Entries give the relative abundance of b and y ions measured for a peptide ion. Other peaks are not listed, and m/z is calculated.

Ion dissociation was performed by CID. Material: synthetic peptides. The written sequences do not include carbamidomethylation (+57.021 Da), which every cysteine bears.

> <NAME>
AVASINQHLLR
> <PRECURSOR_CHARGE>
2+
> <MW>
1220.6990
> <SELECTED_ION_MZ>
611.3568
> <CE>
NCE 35
Product m/z,Intensity,label
171.11,1,b2
175.12,20,y1
242.15,29,b3
288.20,114,y2
329.18,49,b4
333.71,1,y5(2+)
390.73,36,y6(2+)
401.29,129,y3
411.22,3,b8(2+)
442.27,19,b5
447.27,55,y7(2+)
490.79,389,y8(2+)
524.30,6,b10(2+)
526.30,1000,y9(2+)
538.35,243,y4
556.31,13,b6
575.84,76,y10(2+)
666.40,143,y5
684.37,31,b7
780.45,620,y6
821.43,78,b8
893.53,163,y7
934.51,117,b9
980.56,164,y8
1047.59,127,b10
1051.60,207,y9
1150.67,1,y10

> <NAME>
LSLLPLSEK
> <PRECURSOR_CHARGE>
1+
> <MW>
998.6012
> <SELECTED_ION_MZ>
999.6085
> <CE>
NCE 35
Product m/z,Intensity,label
314.21,7,b3
363.19,81,y3
427.29,90,b4
476.27,19,y4
524.34,28,b5
573.32,1000,y5
637.43,22,b6
686.41,108,y6
724.46,14,b7
799.49,79,y7
853.50,38,b8
886.52,30,y8

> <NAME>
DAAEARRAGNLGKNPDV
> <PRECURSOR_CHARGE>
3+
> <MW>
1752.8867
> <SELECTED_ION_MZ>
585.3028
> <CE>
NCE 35
Product m/z,Intensity,label
187.07,32,b2
233.11,27,y2
258.11,16,b3
315.17,1,y6(2+)
330.17,311,y3
371.71,5,y7(2+)
385.70,26,b7(2+)
387.15,13,b4
421.22,7,b8(2+)
428.73,4,y8(2+)
444.21,50,y4
449.73,16,b9(2+)
458.19,24,b5
492.76,45,y10(2+)
506.75,54,b10(2+)
563.29,49,b11(2+)
572.30,8,y5
591.80,85,b12(2+)
614.29,14,b6
629.33,50,y6
648.86,178,y12(2+)
655.85,719,b13(2+)
684.38,78,y13(2+)
712.87,1000,b14(2+)
742.41,17,y7
748.90,23,y14(2+)
761.40,45,b15(2+)
770.39,126,b7
784.42,30,y15(2+)
818.91,90,b16(2+)
819.94,103,y16(2+)
841.43,4,b8
856.45,4,y8
898.45,2,b9
913.47,6,y9
984.51,6,y10
1012.49,1,b10
1125.58,1,b11
1140.61,1,y11
1182.60,4,b12

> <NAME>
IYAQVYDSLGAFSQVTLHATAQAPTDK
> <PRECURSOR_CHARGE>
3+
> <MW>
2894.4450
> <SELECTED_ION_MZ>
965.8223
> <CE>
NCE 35
Product m/z,Intensity,label
277.15,9,b2
330.17,3,y6(2+)
348.19,20,b3
363.19,15,y3
416.21,5,y8(2+)
460.24,16,y4
476.25,27,b4
520.26,19,y10(2+)
531.28,22,y5
575.32,58,b5
659.34,25,y6
730.37,24,y7
738.38,30,b6
740.89,32,y14(2+)
784.41,59,y15(2+)
831.42,33,y8
853.41,38,b7
857.94,118,y16(2+)
893.46,171,y17(2+)
902.46,48,y9
921.97,348,y18(2+)
940.44,45,b8
978.51,49,y19(2+)
997.50,9,b18(2+)
1022.03,130,y20(2+)
1039.52,41,y10
1053.53,53,b9
1079.54,222,y21(2+)
1083.55,14,b20(2+)
1110.55,36,b10
1119.07,25,b21(2+)
1152.60,39,y11
1161.07,1000,y22(2+)
1181.58,90,b11
1210.61,376,y23(2+)
1218.61,68,b23(2+)
1253.65,17,y12
1267.14,49,b24(2+)
1274.64,171,y24(2+)
1310.16,507,y25(2+)
1317.66,9,b25(2+)
1328.65,20,b12
1352.72,9,y13
1375.18,35,b26(2+)
1391.69,56,y26(2+)
1415.68,7,b13
1480.78,4,y14
1543.74,5,b14
1567.81,4,y15
1642.81,9,b15
1714.88,3,y16
1785.91,1,y17

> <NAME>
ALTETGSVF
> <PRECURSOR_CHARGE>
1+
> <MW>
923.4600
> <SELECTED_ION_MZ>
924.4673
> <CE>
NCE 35
Product m/z,Intensity,label
286.18,8,b3
352.19,2,y3
409.21,17,y4
415.22,18,b4
510.26,163,y5
516.27,71,b5
573.29,88,b6
639.30,57,y6
660.32,269,b7
740.35,130,y7
759.39,1000,b8
853.43,1,y8

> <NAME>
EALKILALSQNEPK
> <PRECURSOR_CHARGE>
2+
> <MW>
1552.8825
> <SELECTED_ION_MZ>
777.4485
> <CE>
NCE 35
Product m/z,Intensity,label
244.17,103,y2
314.17,48,b3
373.21,13,y3
408.22,10,y7(2+)
442.27,108,b4
443.74,1,y8(2+)
470.30,26,b9(2+)
487.25,62,y4
500.28,1,y9(2+)
534.33,4,b10(2+)
555.35,287,b5
591.35,2,b11(2+)
615.31,95,y5
620.87,253,y11(2+)
655.87,13,b12(2+)
668.43,243,b6
677.41,100,y12(2+)
702.34,592,y6
704.40,38,b13(2+)
712.93,118,y13(2+)
739.47,195,b7
815.43,434,y7
852.56,311,b8
886.46,652,y8
939.59,85,b9
999.55,1000,y9
1067.65,44,b10
1112.63,610,y10
1181.69,37,b11
1240.73,53,y11
1310.73,309,b12
1353.81,7,y12
1407.78,3,b13